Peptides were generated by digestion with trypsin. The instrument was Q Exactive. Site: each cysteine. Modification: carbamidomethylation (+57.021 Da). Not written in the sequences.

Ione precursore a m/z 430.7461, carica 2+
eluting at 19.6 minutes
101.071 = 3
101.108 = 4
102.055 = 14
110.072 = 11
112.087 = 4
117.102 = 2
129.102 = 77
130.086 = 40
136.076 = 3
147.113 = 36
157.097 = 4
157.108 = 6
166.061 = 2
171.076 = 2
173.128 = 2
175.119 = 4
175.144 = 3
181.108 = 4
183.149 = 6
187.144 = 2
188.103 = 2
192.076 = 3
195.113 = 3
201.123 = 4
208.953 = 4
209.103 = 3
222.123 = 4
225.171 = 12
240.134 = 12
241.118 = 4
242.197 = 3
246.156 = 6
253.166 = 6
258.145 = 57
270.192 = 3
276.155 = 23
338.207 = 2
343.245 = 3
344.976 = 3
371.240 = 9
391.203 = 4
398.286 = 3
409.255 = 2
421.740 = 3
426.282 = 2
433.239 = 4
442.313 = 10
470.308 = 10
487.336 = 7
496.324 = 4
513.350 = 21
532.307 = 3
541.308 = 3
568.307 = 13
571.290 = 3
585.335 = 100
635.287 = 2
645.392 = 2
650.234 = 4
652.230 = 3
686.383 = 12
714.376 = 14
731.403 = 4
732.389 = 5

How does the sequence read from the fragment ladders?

Precursor neutral mass is 859.478 Da (m/z 430.7461, charge state 2+).

Starting from a proton (1.007), the b series reads from the N-terminus:
b2 270.192: +269.185 = a gap that may be L/I + R (this step gives no order)
b3 371.240: +101.048 = T
b4 470.308: +99.068 = V
b5 585.335: +115.027 = D
b6 714.376: +129.041 = E
Step from the last b ion to MH+ less water: 128.10 = K

These singly charged ions give only part of the sequence: <269.185>TVDEK.

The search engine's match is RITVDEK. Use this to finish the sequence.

269.185: RI, 269.185 by calculation
The whole peptide comes to 859.476 Da, against 859.478 measured.

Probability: 0.95
Matched peaks: 101.11 K immonium; 102.06 E immonium; 112.09 R-NH3 immonium; 129.10 y1-H2O; 130.09 y1-NH3; 147.11 y1; 173.13 internal TV-CO; 201.12 internal TV; 242.20 a2; 253.17 b2-NH3; 258.15 y2-H2O; 270.19 b2; 276.16 y2; 343.25 a3; 371.24 b3; 421.74 prec-H2O 2+; 442.31 a4; 470.31 b4; 568.31 b5-NH3; 585.34 b5; 686.38 a6; 714.38 b6